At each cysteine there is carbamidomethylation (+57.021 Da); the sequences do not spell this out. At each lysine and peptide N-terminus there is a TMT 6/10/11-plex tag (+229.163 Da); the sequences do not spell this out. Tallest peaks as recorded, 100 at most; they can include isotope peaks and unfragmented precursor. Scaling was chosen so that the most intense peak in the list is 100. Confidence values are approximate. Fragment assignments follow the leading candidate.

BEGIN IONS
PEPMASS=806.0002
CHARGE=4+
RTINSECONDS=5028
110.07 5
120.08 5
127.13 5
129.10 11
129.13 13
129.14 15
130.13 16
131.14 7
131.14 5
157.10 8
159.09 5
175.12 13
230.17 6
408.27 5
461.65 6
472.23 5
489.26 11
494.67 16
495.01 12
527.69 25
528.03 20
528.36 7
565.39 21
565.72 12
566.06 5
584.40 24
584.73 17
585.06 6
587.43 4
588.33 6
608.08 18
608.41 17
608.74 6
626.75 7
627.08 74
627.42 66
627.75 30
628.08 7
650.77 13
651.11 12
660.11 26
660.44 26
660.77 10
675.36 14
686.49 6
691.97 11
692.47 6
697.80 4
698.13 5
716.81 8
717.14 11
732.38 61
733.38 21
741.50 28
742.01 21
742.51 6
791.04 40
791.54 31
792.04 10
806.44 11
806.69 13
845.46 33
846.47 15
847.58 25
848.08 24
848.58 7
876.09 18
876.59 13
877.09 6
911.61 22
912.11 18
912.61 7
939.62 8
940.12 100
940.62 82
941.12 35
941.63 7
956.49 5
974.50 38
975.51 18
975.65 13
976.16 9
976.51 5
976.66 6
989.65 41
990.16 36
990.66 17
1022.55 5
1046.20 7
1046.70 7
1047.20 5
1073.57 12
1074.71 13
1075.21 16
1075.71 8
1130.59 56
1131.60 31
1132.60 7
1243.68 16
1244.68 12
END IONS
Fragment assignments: 940.12 = b12^2 | 940.62 = b12^2 13C | 627.08 = b12^3 | 627.42 = b12^3 13C | 732.38 = y6 | 1130.59 = y10 | 989.65 = b13^2 | 791.04 = b8^2 | 974.50 = y8 | 990.16 = b13^2 13C | 941.12 = b12^2 13C2 | 845.46 = y7 | 1131.60 = y10 13C | 791.54 = b8^2 13C | 627.75 = b12^3 13C2 | 741.50 = b7^2 | 660.44 = b13^3 13C | 660.11 = b13^3 | 847.58 = b9^2 | 527.69 = b8^3 | 848.08 = b9^2 13C | 584.40 = b10^3 | 911.61 = b11^2 | 565.39 = b9^3 | 733.38 = y6 13C | 742.01 = b7^2 13C | 528.03 = b8^3 13C | 608.08 = b11^3 | 876.09 = b10^2 | 912.11 = b11^2 13C | 975.51 = y8 13C | 608.41 = b11^3 13C | 584.73 = b10^3 13C | 990.66 = b13^2 13C2 | 1243.68 = y11 | 130.13 = reporter | 1075.21 = b15^2 13C | 494.67 = b7^3 | 846.47 = y7 13C | 129.14 = reporter | 675.36 = y5 | 129.13 = reporter | 1074.71 = b15^2 | 876.59 = b10^2 13C | 175.12 = y1 | 1244.68 = y11 13C | 495.01 = b7^3 13C | 565.72 = b9^3 13C | 1073.57 = y9 | 129.10 = internal GV-CO | 691.97 = b6^2 | 717.14 = b15^3 13C | 489.26 = y3 | 792.04 = b8^2 13C2 | 660.77 = b13^3 13C2 | 1075.71 = b15^2 13C2 | 716.81 = b15^3 | 157.10 = internal GV | 912.61 = b11^2 13C2 | 131.14 = reporter | 528.36 = b8^3 13C2 | 1046.70 = b14^2 13C | 1046.20 = b14^2 | 1132.60 = y10 13C2 | 848.58 = b9^2 13C2 | 628.08 = b12^3 13C3 | 941.63 = b12^2 13C3 | 230.17 = intact tag | 608.74 = b11^3 13C2 | 692.47 = b6^2 13C | 686.49 = b2 | 461.65 = b6^3 | 588.33 = y4 | 877.09 = b10^2 13C2 | 742.51 = b7^2 13C2 | 585.06 = b10^3 13C2 | 472.23 = y3-NH3 | 1047.20 = b14^2 13C2 | 956.49 = y8-H2O | 127.13 = reporter | 131.14 = reporter | 566.06 = b9^3 13C2 | 698.13 = b14^3 13C | 159.09 = imm(W) | 976.51 = y8 13C2 | 697.80 = b14^3 | 587.43 = b1
Best match: KVPEKLVVIGAGVIGVELGSVWQR
Assignment confidence: 99%
PTMs: only the fixed ones
Formula: C141[13C]12H257N34[15N]3O37
Explained intensity: 94%
Backbone bonds with an ion: 19 of 23
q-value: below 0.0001
Source protein: Dihydrolipoyl dehydrogenase, mitochondrial (Dld, O08749)
Measured neutral mass: 3219.972 Da
Stretches of unproven order: P3-L6, W22-Q23

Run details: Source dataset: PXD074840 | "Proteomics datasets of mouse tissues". The analysed material came from Mus musculus. Tissue-resolved proteome and N-glycoproteome atlas of adult male and female C57BL/6N mice across many tissues. Each tissue was analysed as a TMT 11-plex set of five males and five females plus a pooled reference. Proteins were proteolysed with trypsin. The instrument in this experiment was Orbitrap Exploris 240; ions were fragmented by HCD.